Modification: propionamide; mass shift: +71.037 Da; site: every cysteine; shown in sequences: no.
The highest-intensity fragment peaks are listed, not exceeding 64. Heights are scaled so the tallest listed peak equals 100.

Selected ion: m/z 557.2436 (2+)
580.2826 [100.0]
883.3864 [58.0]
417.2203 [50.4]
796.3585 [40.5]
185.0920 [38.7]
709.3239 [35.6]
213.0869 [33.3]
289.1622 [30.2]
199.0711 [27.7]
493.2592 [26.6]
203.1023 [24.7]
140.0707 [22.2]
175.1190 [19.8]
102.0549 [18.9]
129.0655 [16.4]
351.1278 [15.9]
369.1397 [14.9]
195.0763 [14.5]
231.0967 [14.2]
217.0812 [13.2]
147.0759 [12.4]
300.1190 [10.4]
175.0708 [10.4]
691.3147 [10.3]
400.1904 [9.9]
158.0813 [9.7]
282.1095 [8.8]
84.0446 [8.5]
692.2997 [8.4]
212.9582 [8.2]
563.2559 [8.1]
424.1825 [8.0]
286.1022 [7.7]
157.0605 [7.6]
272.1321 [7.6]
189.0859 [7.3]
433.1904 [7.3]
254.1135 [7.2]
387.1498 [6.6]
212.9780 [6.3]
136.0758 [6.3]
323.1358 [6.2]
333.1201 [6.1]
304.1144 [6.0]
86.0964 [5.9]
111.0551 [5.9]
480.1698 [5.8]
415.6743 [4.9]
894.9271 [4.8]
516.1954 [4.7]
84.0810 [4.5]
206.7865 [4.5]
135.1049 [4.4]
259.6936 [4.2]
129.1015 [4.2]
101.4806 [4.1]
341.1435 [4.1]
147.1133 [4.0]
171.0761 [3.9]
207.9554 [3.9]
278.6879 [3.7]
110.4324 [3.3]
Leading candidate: ETSSEYQNR
Reliability: 99%
Modifications: none | Calculated mass: 1112.4734 Da | Precursor error: -0.7 ppm | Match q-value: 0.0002 | Protein match: Histamine N-methyltransferase (HNMT, Q58DV7) | Location: 118-126 | Organism: Bos taurus
Peak annotations:
* 84.0446 = E-H2O immonium
* 102.0549 = a1
* 136.0758 = Y immonium
* 147.0759 = SS-CO internal
* 157.0605 = SS-H2O internal
* 171.0761 = TS-H2O internal
* 175.0708 = SS internal
* 175.1190 = y1
* 189.0859 = TS internal
* 199.0711 = SE-H2O internal
* 203.1023 = a2
* 213.0869 = b2-H2O
* 217.0812 = SE internal
* 231.0967 = b2
* 272.1321 = y2-NH3
* 286.1022 = SSE-H2O internal
* 289.1622 = y2
* 300.1190 = b3-H2O
* 304.1144 = SSE internal
* 387.1498 = b4-H2O
* 400.1904 = y3-NH3
* 417.2203 = y3
* 433.1904 = y7-H2O++
* 516.1954 = b5-H2O
* 563.2559 = y4-NH3
* 580.2826 = y4
* 691.3147 = y5-H2O
* 692.2997 = y5-NH3
* 709.3239 = y5
* 796.3585 = y6
* 883.3864 = y7

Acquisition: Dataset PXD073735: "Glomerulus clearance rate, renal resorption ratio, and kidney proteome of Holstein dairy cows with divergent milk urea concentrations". Source species: Bos taurus. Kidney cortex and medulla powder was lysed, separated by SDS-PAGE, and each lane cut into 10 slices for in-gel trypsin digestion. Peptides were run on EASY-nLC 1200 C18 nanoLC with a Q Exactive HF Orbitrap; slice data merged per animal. The sample: strain: German Holstein; material: kidney cortex and medulla; medium: total mixed ration, 15% crude protein. Digested with trypsin. Instrument of acquisition: Q Exactive HF.